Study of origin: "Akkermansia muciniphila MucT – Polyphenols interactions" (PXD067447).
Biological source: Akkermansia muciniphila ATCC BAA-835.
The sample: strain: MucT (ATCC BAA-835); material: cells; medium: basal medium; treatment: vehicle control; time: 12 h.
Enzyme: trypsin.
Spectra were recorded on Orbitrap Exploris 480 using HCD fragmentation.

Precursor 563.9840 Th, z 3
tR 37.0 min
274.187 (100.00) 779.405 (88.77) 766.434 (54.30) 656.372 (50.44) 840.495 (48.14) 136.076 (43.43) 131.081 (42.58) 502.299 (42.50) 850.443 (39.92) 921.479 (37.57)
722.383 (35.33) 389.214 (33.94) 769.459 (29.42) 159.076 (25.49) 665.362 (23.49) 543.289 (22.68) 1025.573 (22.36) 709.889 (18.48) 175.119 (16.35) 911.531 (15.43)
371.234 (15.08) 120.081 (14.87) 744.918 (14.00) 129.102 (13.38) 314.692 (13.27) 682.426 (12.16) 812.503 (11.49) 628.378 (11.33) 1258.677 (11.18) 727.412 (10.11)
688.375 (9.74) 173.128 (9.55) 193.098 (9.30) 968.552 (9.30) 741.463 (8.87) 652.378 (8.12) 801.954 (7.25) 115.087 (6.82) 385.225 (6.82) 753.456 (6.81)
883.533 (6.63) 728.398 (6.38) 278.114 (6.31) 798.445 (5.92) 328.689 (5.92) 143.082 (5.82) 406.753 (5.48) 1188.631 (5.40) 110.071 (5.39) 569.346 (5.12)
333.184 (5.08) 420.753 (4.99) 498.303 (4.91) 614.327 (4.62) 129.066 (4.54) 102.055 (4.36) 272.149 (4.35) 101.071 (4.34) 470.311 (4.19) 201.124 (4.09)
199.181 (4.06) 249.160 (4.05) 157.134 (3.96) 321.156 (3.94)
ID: SALDRIIAAGGYIDVR
Probability: 99%
Molecular formula: C74H124N22O23
Precursor mass error: +5.4 ppm
Share of listed intensity explained: 81%
Cleavages seen: 15 of 15
Protein: 4Fe-4S ferredoxin iron-sulfur binding domain protein (Amuc_0984, B2UQS8)
Measured neutral mass: 1688.930 Da
Order not shown by the fragments: none
What each peak is: 101.071 (internal AG-CO), 115.087 (internal AA-CO), 129.066 (internal AG), 131.081 (a2), 136.076 (immonium Y), 143.082 (internal AA), 159.076 (b2), 175.119 (y1), 272.149 (b5^2), 274.187 (y2), 278.114 (internal GGY), 328.689 (b6^2), 333.184 (y5^2), 389.214 (y3), 420.753 (b8^2), 498.303 (internal LDRI), 502.299 (y4), 543.289 (b5), 628.378 (a6), 652.378 (y12^2), 656.372 (b6), 665.362 (y5), 709.889 (y13^2), 722.383 (y6), 741.463 (a7), 766.434 (y14^2), 769.459 (b7), 779.405 (y7), 801.954 (y15^2), 812.503 (a8), 840.495 (b8), 850.443 (y8), 883.533 (a9), 911.531 (b9), 921.479 (y9), 968.552 (b10), 1025.573 (b11), 1188.631 (b12)